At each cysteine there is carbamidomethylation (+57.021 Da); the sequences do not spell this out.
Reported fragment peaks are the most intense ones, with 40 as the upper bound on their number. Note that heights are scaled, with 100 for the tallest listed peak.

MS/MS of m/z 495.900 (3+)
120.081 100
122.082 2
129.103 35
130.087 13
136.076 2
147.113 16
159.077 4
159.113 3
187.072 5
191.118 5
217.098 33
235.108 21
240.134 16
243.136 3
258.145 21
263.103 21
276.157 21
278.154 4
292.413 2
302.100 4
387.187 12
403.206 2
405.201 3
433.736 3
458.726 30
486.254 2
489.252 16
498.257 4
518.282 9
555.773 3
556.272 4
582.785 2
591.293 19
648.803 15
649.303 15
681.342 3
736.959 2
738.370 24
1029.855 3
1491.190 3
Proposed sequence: [+42.0106]-FDADEKGYIEEK
Confidence in the match: high, 90%
Next best: nothing close
Molecular formula: C66H96N14O25
Calculated mass: 1484.6671 Da
Cleavages seen: 11 of 11
Source protein: Secretagogin (SCGN, O76038)
Residues whose order the peaks leave open: none
Interpreted peaks:
y1 +K	147.113
y2 +E	276.157
y3 +E	405.201
y4 +I	518.282
y5 +Y	681.342
y6 +G	738.370
y7++ +K	433.736
y8++ +E	498.257
y9++ +D	555.773
y10++ +A	591.293
y11++ +D	648.803
y1-H2O	129.103
y1-NH3	130.087
y2-H2O	258.145
y3-H2O	387.187
y8-H2O++	489.252
y10-NH3++	582.785
internal DA-CO	159.077
internal DA	187.072
internal IE	243.136
internal DAD	302.100
F immonium	120.081
Y immonium	136.076
y9++ 13C	556.272
y11++ 13C	649.303

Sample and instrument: Organism of origin: Homo sapiens. Enzyme: trypsin. Fragmentation = HCD.